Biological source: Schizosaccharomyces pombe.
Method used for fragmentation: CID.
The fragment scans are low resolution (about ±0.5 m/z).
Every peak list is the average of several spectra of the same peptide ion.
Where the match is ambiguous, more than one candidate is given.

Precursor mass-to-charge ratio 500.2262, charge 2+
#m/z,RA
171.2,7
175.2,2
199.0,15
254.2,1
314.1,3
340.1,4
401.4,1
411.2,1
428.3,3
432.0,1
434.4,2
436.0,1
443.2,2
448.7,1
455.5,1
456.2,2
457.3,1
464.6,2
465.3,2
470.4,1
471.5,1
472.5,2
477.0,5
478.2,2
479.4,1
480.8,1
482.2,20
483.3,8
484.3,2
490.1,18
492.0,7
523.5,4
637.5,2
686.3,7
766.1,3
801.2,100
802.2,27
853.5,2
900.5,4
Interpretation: VVDYC[Carbamidomethyl]ESK
Reliability: 99%
Mods: carbamidomethylation on C5; Matched intensity: 64%; Protein: Uncharacterized oxidoreductase C2F3.05c (SPAC2F3.05c, O14088); Protein's organism: Schizosaccharomyces pombe; Stretches of unproven order: C5-E6
Matched peaks: 801.2 y6; 802.2 y6 iso1; 199.0 b2; 686.3 y5; 171.2 a2; 477.0 b4; 900.5 y7; 314.1 b3; 766.1 b6; 853.5 b7